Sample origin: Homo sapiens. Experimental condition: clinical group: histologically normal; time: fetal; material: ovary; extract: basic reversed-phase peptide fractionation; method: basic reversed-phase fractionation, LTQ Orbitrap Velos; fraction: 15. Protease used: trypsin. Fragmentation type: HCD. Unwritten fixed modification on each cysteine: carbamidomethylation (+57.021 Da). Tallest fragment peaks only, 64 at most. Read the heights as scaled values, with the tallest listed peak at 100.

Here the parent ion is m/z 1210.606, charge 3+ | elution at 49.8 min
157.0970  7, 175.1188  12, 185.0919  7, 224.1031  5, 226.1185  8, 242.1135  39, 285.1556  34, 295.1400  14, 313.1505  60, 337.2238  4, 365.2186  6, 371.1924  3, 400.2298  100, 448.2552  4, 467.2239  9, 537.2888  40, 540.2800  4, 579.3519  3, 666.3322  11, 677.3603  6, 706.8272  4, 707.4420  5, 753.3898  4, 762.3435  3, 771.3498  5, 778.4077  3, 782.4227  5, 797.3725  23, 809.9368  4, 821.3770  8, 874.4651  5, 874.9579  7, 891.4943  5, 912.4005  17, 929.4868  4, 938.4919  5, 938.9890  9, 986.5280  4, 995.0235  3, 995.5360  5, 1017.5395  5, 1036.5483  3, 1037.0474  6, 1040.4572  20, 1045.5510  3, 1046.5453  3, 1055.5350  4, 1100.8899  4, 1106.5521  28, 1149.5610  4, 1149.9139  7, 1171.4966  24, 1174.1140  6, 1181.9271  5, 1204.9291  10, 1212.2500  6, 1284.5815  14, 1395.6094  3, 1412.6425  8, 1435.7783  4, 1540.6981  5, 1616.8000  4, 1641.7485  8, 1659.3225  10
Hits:
#1 SPGAPGPLTLKEVEELEQLTQQLMQDMEHPQR - confident
Molecular formula: C155H253N43O53S2
Share of listed intensity explained: 83%
Precursor neutral mass: 3628.796 Da
Assignments:
175.12  y(1)
400.23  y(3)
537.29  y(4)
666.33  y(5)
797.37  y(6)
912.40  y(7)
1040.46  y(8)
1171.50  y(9)
1284.58  y(10)
1412.64  y(11)
706.83  y(11)++
1540.70  y(12)
1641.75  y(13)
821.38  y(13)++
1659.32  y(28)++
185.09  b(2)
242.11  b(3)
313.15  b(4)
467.22  b(6)
677.36  b(8)
778.41  b(9)
891.49  b(10)
753.39  b(15)++
809.94  b(16)++
874.47  b(17)++
938.49  b(18)++
995.02  b(19)++
1045.55  b(20)++
1395.61  y(11)-NH3
762.34  y(12)-NH3++
224.10  b(3)-H2O
295.14  b(4)-H2O
929.49  b(18)-H2O++
1036.55  b(20)-H2O++
1037.05  b(20)-NH3++
157.10  a(2)
285.16  a(4)
1204.93  prec-NH3+++
226.12  internal PQ
365.22  internal PGPL
371.19  internal LEQ
579.35  internal PGPLTL
938.99  b(18)++ M+1